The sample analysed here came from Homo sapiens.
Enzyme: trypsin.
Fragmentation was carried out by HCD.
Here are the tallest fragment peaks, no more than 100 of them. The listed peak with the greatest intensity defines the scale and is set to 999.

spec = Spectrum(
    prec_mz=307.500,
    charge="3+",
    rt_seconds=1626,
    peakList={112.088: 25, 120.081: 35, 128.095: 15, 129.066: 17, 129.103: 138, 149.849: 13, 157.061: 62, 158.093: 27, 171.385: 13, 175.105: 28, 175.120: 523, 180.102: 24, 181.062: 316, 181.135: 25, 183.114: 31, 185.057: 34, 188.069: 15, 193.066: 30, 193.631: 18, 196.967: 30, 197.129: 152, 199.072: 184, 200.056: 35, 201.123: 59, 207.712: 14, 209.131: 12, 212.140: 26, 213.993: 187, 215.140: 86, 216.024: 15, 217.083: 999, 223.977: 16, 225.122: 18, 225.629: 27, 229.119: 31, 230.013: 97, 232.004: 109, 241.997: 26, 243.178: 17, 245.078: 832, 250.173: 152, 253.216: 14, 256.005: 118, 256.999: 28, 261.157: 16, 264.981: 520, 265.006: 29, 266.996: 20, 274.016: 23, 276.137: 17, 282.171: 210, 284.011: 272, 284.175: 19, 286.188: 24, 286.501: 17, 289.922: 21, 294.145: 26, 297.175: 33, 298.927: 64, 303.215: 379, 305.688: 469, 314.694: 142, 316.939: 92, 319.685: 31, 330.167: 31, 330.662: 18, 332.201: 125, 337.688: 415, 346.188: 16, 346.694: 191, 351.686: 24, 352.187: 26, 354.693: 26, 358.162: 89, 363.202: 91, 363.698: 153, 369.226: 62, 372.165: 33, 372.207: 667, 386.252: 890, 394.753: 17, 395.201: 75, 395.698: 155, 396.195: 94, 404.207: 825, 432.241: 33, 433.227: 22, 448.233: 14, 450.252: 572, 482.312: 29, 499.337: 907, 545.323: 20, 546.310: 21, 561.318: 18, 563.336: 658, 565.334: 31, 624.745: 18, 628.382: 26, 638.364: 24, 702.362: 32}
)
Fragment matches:
175.120	y1+
303.215	y2+
450.252	y3+
225.629	y3++
563.336	y4+
282.171	y4++
346.694	y5++
404.207	y6++
229.119	b2+
358.162	b3+
158.093	y1-NH3+
286.188	y2-NH3+
386.252	y3-CH4SO+
432.241	y3-H2O+
433.227	y3-NH3+
193.631	y3-CH4SO++
499.337	y4-CH4SO+
545.323	y4-H2O+
546.310	y4-NH3+
250.173	y4-CH4SO++
628.382	y5-CH4SO+
314.694	y5-CH4SO++
337.688	y5-H2O++
372.207	y6-CH4SO++
395.201	y6-H2O++
201.123	a2+
330.167	a3+
112.088	imm(R-NH3)
First choice: IDEIM[+15.9949]KR [strong, 90%]
Chemical formula: C38H69N11O13S
Calculated monoisotopic mass: 919.4797 Da
Share of listed intensity explained: 52%
Taxon: Homo sapiens
Precursor neutral mass: 919.478 Da